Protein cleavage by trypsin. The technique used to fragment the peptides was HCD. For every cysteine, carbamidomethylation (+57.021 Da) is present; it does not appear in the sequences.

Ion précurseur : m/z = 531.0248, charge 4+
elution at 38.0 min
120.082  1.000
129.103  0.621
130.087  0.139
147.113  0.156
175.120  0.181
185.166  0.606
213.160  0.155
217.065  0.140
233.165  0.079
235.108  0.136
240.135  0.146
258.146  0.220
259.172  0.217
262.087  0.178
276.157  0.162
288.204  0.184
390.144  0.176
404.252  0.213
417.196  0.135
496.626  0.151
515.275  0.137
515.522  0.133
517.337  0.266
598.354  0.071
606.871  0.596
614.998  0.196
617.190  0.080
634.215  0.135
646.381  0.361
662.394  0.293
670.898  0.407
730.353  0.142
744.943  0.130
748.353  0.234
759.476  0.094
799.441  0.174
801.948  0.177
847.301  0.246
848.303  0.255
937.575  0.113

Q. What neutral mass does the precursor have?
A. It is 2120.070 Da, since (m/z − 1.00728) × 4 gives that value.

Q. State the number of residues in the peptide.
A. Its length is 17 residues.

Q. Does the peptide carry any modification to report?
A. Yes. The peptide carries the following: oxidation on M1.

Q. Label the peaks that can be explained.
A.
| m/z | ion |
|---|---|
| 120.082 | Imm-F |
| 129.103 | y1-H2O |
| 606.871 | y10^2 |
| 670.898 | y11^2 |
| 646.381 | y5 |
| 662.394 | y11-NH3^2 |
| 517.337 | y4 |
| 258.146 | y2-H2O |
| 259.172 | y4^2 |
| 404.252 | y3 |
| 262.087 | b2 |
| 801.948 | y13^2 |
| 390.144 | b3 |
| 276.157 | y2 |
| 147.113 | y1 |
| 496.626 | y12^3 |
| 130.087 | y1-NH3 |
| 634.215 | b5 |
| 617.190 | b5-NH3 |
| 598.354 | y10-NH3^2 |

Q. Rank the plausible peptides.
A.
1) M[Oxidation]NQEDFQSRPILELKEK 99%